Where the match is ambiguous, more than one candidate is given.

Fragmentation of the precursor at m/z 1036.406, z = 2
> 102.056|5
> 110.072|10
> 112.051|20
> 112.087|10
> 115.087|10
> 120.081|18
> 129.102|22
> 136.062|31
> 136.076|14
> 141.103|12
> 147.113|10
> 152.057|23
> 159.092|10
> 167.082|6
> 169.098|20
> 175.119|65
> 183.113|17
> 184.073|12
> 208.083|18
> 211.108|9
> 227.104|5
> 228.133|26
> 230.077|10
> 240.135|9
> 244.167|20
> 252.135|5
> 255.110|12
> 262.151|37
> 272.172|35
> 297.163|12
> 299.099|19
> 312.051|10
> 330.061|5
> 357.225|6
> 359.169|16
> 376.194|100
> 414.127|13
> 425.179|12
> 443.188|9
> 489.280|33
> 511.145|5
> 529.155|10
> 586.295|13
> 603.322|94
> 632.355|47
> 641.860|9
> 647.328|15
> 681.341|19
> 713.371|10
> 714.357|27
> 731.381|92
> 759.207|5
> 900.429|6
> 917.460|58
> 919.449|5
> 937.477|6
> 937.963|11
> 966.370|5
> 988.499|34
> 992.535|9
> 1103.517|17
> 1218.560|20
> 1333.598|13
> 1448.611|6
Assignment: LNDS[Phospho]NDDDDAWQNINSR
Probability correct: 0.99
Formula: C79H119N26O38P | Theoretical neutral mass: 2070.7916 Da | Matched intensity: 54% | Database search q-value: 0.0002 | Protein's organism: Neurospora crassa | Neutral mass: 2070.797 Da
Assignments: 112.087 immonium R-NH3 | 159.092 immonium W | 175.119 y1 | 211.108 b2-NH3 | 228.133 b2 | 230.077 internal ND | 262.151 y2 | 359.169 y3-NH3 | 376.194 y3 | 489.280 y4 | 586.295 y5-NH3 | 603.322 y5 | 713.371 y6-H2O | 714.357 y6-NH3 | 731.381 y6 | 900.429 y7-NH3 | 917.460 y7 | 988.499 y8 | 1103.517 y9 | 1218.560 y10 | 1448.611 y12

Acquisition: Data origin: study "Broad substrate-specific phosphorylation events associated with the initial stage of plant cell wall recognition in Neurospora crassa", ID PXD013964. This sample is of Neurospora crassa origin. Experimental condition: strain: FGSC 2489; genotype: wild type; medium: Vogel's salts, pre-grown on 2% sucrose; treatment: D-galacturonic acid + L-rhamnose; dose: 1 mM each; time: 2 minute; extract: IMAC phosphopeptide enrichment. Proteins were cut into peptides with trypsin. The peptides were measured on Q Exactive.